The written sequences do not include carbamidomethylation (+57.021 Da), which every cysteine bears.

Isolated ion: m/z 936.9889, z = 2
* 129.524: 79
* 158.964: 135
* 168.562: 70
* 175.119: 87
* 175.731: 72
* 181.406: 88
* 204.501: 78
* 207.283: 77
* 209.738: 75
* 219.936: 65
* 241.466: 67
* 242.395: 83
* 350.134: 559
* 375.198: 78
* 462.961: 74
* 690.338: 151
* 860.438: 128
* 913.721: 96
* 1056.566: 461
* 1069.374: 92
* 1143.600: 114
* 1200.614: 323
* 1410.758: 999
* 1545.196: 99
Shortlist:
1. AYDLPIGSPVGISIDEAR | secure
Formula: C83H133N21O28
Calculated mass: 1871.9629 Da
Precursor error: +0.2 ppm
Matched intensity: 70%
Protein: Uncharacterized protein (NCAV_1290, A0A2K5AS50)
Residues: 269-286
Organism: Candidatus Nitrosocaldus
Fragment matches: 175.119 [y1]; 375.198 [y3]; 690.338 [y6]; 860.438 [y8]; 1056.566 [y10]; 1143.600 [y11]; 1200.614 [y12]; 1410.758 [y14]; 350.134 [b3]

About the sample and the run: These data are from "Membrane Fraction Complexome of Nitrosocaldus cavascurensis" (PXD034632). The biological material was derived from Candidatus Nitrosocaldus cavascurensis. Conditions of this sample: material: cell membrane fraction; medium: freshwater medium with 1 mM ammonium chloride and 1 mM pyruvate; setting: bioreactor batch culture at 68 °C, pH 7.0; extract: n-dodecyl-beta-D-maltoside solubilized membrane proteins, blue-native PAGE gel bands. Digest: trypsin. Acquisition was done on Q Exactive HF. Fragment peaks have been charge-reduced to 1+ wherever their charge could be determined.